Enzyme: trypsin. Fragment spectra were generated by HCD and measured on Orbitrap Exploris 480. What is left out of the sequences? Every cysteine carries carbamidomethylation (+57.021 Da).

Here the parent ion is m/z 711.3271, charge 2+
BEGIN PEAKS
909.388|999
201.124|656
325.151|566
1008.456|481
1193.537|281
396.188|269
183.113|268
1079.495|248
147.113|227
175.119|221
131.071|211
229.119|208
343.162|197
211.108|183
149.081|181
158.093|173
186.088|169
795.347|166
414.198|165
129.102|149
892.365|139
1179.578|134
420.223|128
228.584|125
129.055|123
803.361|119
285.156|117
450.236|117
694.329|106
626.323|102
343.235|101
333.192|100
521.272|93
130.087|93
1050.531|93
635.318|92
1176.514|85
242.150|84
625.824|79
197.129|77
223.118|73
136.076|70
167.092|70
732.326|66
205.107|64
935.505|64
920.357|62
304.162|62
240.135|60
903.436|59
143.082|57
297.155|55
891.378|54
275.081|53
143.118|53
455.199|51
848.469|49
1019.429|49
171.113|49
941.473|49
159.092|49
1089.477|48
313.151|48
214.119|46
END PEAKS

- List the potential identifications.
  EVNAVNCNTSWK (99%)

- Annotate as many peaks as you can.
  129.102	y1-H2O
130.087	y1-NH3
143.118	internal-AV-CO
147.113	y1
158.093	internal-NA-CO
159.092	immonium W
171.113	internal-AV
186.088	internal-NA
201.124	a2
211.108	b2-H2O
214.119	internal-VN
229.119	b2
275.081	internal-NC
285.156	internal-VNA
325.151	b3-H2O
333.192	y2
343.162	b3
396.188	b4-H2O
414.198	b4
420.223	y3
455.199	y7++
521.272	y4
635.318	y5
795.347	y6
891.378	y7-H2O
892.365	y7-NH3
909.388	y7
1008.456	y8
1079.495	y9
1176.514	y10-NH3
1193.537	y10

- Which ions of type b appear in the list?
  b2, b3 and b4.